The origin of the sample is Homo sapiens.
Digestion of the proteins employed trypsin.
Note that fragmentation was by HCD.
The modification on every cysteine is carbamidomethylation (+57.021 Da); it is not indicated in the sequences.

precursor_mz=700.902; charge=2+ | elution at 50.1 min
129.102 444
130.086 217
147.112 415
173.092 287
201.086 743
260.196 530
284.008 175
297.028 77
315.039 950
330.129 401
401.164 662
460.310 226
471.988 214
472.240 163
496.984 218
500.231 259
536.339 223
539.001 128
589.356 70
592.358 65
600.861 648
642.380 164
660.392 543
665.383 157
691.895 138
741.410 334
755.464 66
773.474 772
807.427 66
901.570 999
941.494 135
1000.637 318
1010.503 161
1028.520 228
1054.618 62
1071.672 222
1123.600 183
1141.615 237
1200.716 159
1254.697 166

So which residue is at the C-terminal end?
Residue: lysine (K).

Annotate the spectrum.
mz,ion
129.10,y1-H2O
130.09,y1-NH3
147.11,y1
173.09,a2
201.09,b2
260.20,y2
330.13,b3
401.16,b4
460.31,y4
472.24,a5
500.23,b5
536.34,y10²⁺
589.36,y5
600.86,y11²⁺
642.38,y6-H2O
660.39,y6
665.38,y12²⁺
691.90,parent-H2O²⁺
741.41,b7
755.46,y7-H2O
773.47,y7
901.57,y8
941.49,b9
1000.64,y9
1010.50,b10-H2O
1028.52,b10
1071.67,y10
1123.60,b11-H2O
1141.62,b11
1200.72,y11
1254.70,b12

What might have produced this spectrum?
AEEAVKIAESILK
Posterior probability: 0.99

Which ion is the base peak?
The ion observed at m/z 901.570 is y8. It represents the last 8 residues (KIAESILK), charge 1+.

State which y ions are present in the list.
y1, y2, y4, y5, y6, y7, y8, y9, y10, y11 and y12.

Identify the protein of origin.
MORC family CW-type zinc finger protein 1 (MORC1, Q86VD1), residues 292 to 304.

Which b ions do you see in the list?
b2, b3, b4, b5, b7, b9, b10, b11 and b12.